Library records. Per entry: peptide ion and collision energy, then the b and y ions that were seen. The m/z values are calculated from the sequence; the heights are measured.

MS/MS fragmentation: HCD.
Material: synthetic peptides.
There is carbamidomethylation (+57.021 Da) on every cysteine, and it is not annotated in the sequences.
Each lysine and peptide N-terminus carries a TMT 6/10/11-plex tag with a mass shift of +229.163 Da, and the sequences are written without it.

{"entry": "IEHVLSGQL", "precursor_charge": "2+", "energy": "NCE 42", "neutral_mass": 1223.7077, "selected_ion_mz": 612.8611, "productMz": [132.102, 260.160, 343.254, 354.716, 411.258, 454.774, 472.297, 483.285, 609.356, 708.424, 821.508, 908.540, 965.562], "relInt": [0.030, 0.020, 0.100, 0.160, 0.030, 0.030, 0.630, 0.020, 1.000, 0.210, 0.040, 0.020, 0.010], "assignment": ["y(1)", "y(2)", "b(1)", "b(4)++", "b(5)++", "b(6)++", "b(2)", "b(7)++", "b(3)", "b(4)", "b(5)", "b(6)", "b(7)"]}

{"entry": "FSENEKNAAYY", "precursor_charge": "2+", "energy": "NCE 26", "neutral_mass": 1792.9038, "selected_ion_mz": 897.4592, "productMz": [345.145, 377.239, 593.313, 597.332, 654.353, 689.872, 707.356, 725.391, 806.922, 836.399, 958.520, 1087.562, 1193.657, 1201.605, 1330.648, 1417.680, 1449.774], "relInt": [0.020, 0.070, 0.070, 0.070, 0.130, 0.380, 0.030, 0.870, 1.000, 0.090, 0.090, 0.020, 0.020, 0.090, 0.030, 0.130, 0.020], "assignment": ["y(2)", "b(1)", "b(3)", "b(6)++", "b(7)++", "b(8)++", "b(4)", "b(9)++", "b(10)++", "b(5)", "y(6)", "y(7)", "b(6)", "y(8)", "y(9)", "y(10)", "b(9)"]}

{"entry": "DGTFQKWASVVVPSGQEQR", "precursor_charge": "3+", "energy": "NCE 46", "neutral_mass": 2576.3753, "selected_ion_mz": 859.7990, "productMz": [175.119, 303.178, 309.154, 345.197, 402.219, 432.220, 503.266, 560.279, 568.329, 617.300, 650.335, 661.369, 696.887, 704.332, 740.403, 778.393, 789.938, 801.385, 839.472, 900.453, 999.522, 1098.590, 1185.622, 1256.659, 1321.730, 1442.739], "relInt": [1.000, 0.940, 0.040, 0.880, 0.290, 0.100, 0.560, 0.050, 0.590, 0.130, 0.350, 0.280, 0.380, 0.100, 0.470, 0.310, 0.090, 0.570, 0.040, 0.110, 0.090, 0.070, 0.100, 0.070, 0.020, 0.020], "assignment": ["y(1)", "y(2)", "y(5)++", "b(1)", "b(2)", "y(3)", "b(3)", "y(4)", "b(6)++", "y(5)", "b(4)", "b(7)++", "b(8)++", "y(6)", "b(9)++", "b(5)", "b(10)++", "y(7)", "b(11)++", "y(8)", "y(9)", "y(10)", "y(11)", "y(12)", "b(7)", "y(13)"]}

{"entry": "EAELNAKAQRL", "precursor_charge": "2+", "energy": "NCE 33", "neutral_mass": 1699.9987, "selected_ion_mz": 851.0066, "productMz": [288.203, 359.213, 430.250, 487.299, 559.292, 571.864, 671.904, 785.459, 786.419, 915.594, 1029.637, 1142.721, 1214.714, 1271.763, 1342.800], "relInt": [0.090, 0.470, 0.220, 0.130, 0.410, 0.170, 0.430, 1.000, 0.230, 0.150, 0.140, 0.290, 0.090, 0.160, 0.270], "assignment": ["y(2)", "b(1)", "b(2)", "y(4)", "b(3)", "y(8)++", "y(10)++", "b(10)++", "b(5)", "y(6)", "y(7)", "y(8)", "b(7)", "y(9)", "y(10)"]}

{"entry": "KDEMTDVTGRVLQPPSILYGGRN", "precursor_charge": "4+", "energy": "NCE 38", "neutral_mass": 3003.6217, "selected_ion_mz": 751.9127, "productMz": [133.061, 294.218, 351.731, 403.205, 416.252, 481.773, 531.289, 532.297, 537.291, 566.268, 589.810, 602.006, 639.344, 644.692, 677.043, 679.352, 689.868, 709.394, 718.379, 738.405, 776.100, 792.436, 813.794, 864.481, 879.468, 902.506, 906.163, 914.015, 966.535, 976.521, 1073.574, 1107.104, 1152.094, 1163.646, 1178.613], "relInt": [0.100, 0.100, 1.000, 0.100, 0.433, 0.167, 0.133, 0.067, 0.300, 0.267, 0.767, 0.100, 0.233, 0.667, 0.133, 0.200, 0.133, 0.100, 0.067, 0.367, 0.100, 0.067, 0.100, 0.100, 0.133, 0.133, 0.100, 0.167, 0.367, 0.267, 0.400, 0.100, 0.100, 0.067, 0.067], "assignment": ["y(1)", "b(1)++", "b(2)++", "y(4)", "b(3)++", "b(4)++", "b(10)+++", "b(5)++", "y(10)++", "y(5)", "b(6)++", "b(12)+++", "b(7)++", "b(13)+++", "b(14)+++", "y(6)", "b(8)++", "b(15)+++", "b(9)++", "b(16)+++", "b(17)+++", "y(7)", "b(18)+++", "y(16)++", "y(8)", "b(12)++", "b(21)+++", "y(17)++", "b(13)++", "y(9)", "y(10)", "b(16)++", "y(21)++", "b(17)++", "b(6)"]}

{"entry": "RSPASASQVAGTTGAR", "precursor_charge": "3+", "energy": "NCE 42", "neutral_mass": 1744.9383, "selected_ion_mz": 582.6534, "productMz": [175.119, 193.639, 237.155, 246.156, 285.682, 303.178, 321.200, 364.716, 400.235, 404.225, 443.751, 473.303, 505.273, 507.780, 557.314, 562.294, 592.833, 621.344, 633.331, 641.393, 671.867, 728.425, 732.400, 750.902, 786.421, 799.462, 860.458, 886.494, 947.490, 1014.553, 1018.528, 1105.560, 1273.650], "relInt": [0.380, 0.090, 0.060, 0.030, 0.010, 0.100, 0.080, 0.290, 0.200, 0.150, 0.370, 0.040, 0.100, 1.000, 0.220, 0.610, 0.100, 0.070, 0.930, 0.030, 0.020, 0.060, 0.320, 0.010, 0.020, 0.050, 0.080, 0.100, 0.060, 0.100, 0.020, 0.010, 0.020], "assignment": ["y(1)", "b(1)++", "b(2)++", "y(2)", "b(3)++", "y(3)", "b(4)++", "b(5)++", "b(6)++", "y(4)", "b(7)++", "b(2)", "y(5)", "b(8)++", "b(9)++", "y(6)", "b(10)++", "b(11)++", "y(7)", "b(4)", "b(12)++", "b(5)", "y(8)", "b(14)++", "b(15)++", "b(6)", "y(9)", "b(7)", "y(10)", "b(8)", "y(11)", "y(12)", "y(14)"]}

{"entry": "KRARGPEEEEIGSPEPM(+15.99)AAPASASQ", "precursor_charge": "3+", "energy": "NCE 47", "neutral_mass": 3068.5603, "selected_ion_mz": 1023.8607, "productMz": [147.076, 234.108, 305.146, 392.178, 407.787, 485.837, 514.348, 560.267, 587.428, 627.396, 691.917, 743.529, 756.438, 814.566, 820.960, 877.502, 906.012, 949.528, 998.055, 1062.576], "relInt": [0.850, 1.000, 0.060, 0.070, 0.030, 0.140, 0.040, 0.260, 0.200, 0.420, 0.310, 0.130, 0.330, 0.090, 0.590, 0.090, 0.230, 0.160, 0.110, 0.480], "assignment": ["y(1)", "y(2)", "y(3)", "y(4)", "b(3)++", "b(4)++", "b(5)++", "y(6)", "b(1)", "b(7)++", "b(8)++", "b(2)", "b(9)++", "b(3)", "b(10)++", "b(11)++", "b(12)++", "b(13)++", "b(14)++", "b(15)++"]}